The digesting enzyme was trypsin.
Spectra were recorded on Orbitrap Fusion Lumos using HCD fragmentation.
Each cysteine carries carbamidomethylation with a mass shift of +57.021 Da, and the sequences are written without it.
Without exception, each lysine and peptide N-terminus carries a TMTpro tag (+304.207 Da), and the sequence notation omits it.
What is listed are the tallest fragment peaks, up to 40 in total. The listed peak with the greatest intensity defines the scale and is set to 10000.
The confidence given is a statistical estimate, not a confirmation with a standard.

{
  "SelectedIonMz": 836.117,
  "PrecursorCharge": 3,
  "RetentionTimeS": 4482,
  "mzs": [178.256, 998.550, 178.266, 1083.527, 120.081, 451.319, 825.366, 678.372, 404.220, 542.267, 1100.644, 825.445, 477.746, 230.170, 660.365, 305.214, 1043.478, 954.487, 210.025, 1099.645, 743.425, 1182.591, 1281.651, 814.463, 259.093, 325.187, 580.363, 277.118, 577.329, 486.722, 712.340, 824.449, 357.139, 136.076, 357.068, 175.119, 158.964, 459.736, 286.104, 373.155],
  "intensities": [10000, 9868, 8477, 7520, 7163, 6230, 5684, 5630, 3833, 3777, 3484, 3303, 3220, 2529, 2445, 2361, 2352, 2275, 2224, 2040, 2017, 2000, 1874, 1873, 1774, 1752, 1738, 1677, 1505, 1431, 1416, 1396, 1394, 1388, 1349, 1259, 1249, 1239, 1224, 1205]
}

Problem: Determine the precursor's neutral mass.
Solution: Take the m/z, subtract 1.00728, multiply what remains by 3, and you get 2505.329 Da.

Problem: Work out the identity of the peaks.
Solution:
y1 +K 451.319
y2 +Q[Deamidated] 580.363
y3 +Y 743.425
y4 +A 814.463
y6 +PS 998.550
b3 +NAS 577.329
b4 +T 678.372
b5 +F 825.445
b6 +E 954.487
b7 +E 1083.527
b8 +V 1182.591
b9 +V 1281.651
b4-H2O 660.365
int(EE) 259.093
int(FE) 277.118
int(QVP) 325.187
imm. F 120.081
imm. Y 136.076
tag ion 305.214

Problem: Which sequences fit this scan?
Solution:
* NASTFEEVVQVPSAYQ[Deamidated]K - 99%